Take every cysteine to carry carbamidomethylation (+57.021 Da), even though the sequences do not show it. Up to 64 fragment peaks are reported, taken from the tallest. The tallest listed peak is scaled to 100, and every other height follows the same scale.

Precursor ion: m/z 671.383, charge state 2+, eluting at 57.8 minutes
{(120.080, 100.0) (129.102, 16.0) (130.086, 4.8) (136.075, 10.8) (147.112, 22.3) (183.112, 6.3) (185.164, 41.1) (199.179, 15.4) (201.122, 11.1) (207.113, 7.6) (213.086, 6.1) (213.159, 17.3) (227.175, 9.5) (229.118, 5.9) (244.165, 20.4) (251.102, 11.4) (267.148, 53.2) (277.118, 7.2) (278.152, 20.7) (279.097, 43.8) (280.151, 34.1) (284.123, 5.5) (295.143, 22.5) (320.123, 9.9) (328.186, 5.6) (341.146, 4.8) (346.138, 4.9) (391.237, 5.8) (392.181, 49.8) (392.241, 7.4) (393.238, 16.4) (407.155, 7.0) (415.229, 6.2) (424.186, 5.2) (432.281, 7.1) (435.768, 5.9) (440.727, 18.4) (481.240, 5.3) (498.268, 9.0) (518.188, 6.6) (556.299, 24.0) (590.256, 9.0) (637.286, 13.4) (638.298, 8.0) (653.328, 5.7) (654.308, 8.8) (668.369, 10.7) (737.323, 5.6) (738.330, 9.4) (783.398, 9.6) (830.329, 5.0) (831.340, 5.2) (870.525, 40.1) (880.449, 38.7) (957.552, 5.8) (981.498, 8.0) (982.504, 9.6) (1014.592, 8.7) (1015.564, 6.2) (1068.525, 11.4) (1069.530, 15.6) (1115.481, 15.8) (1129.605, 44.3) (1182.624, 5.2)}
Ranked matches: {"VLDGSPIEVTLAK": "99%"}
Monoisotopic mass: 1340.7551 Da | Share of listed intensity explained: 26% | Cleavages seen: 6 of 12 | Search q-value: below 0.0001 | From protein: APOBEC1 complementation factor (A1CF, Q9NQ94) | Protein positions: 290-302 | Protein's organism: Homo sapiens
Peak assignments: y1 = 147.11 | y4 = 432.28 | y8 = 870.53 | y8^2 = 435.77 | y9 = 957.55 | y10 = 1014.59 | y11 = 1129.61 | b2 = 213.16 | b3 = 328.19 | y1-18 = 129.10 | y1-17 = 130.09 | y2-17 = 201.12 | y11-18^2 = 556.30 | a2 = 185.16

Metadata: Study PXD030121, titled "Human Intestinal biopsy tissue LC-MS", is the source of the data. The origin of the sample is Homo sapiens. The sample: material: colon biopsy tissue; clinical group: severe ulcerative colitis; treatment: none (no infliximab history). Digestion protease: trypsin. How were the spectra acquired? On Orbitrap Exploris 480, using HCD.